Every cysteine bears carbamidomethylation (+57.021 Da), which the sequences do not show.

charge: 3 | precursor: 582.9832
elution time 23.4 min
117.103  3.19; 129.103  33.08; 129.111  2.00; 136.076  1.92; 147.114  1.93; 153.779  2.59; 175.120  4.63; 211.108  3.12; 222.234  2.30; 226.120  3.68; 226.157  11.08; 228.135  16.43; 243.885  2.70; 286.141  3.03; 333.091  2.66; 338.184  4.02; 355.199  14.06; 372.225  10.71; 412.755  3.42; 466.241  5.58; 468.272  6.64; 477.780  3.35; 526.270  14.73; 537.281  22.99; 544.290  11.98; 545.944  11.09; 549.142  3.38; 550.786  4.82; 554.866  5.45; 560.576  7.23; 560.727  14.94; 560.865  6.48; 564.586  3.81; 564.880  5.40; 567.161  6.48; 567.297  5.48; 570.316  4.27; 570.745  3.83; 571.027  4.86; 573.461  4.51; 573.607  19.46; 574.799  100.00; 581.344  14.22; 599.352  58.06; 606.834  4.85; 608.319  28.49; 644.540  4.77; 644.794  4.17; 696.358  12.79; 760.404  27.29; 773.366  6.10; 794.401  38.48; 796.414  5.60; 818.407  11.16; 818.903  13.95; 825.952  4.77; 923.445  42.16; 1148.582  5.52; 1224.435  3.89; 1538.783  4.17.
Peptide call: VQKKDPKEWAAQYR
How sure: very high
Precursor mass error: +3.7 ppm | Intensity explained: 65% | Backbone bonds with an ion: 11 of 13 | Source protein: Melanoma-associated antigen D2 (MAGED2, Q9UNF1) | Residues whose order the peaks leave open: V1-Q2, K4-D5
Fragment matches:
imm(Y) 136.08
y1 175.12
b2-NH3 211.11
int. PK 226.16
b2 228.14
y2 338.18
int. PKE 355.20
int. KKD 372.23
b7 2+ 412.76
y3 466.24
b8-H2O 2+ 468.27
y8 2+ 526.27
y4 537.28
b9 2+ 570.32
y9 2+ 574.80
b5-H2O 581.34
b5 599.35
y5 608.32
y11 2+ 696.36
y12 2+ 760.40
y6 794.40
y7 923.45
y9 1148.58

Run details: The specimen is from Homo sapiens. For digestion, trypsin was used. The fragmentation method was HCD.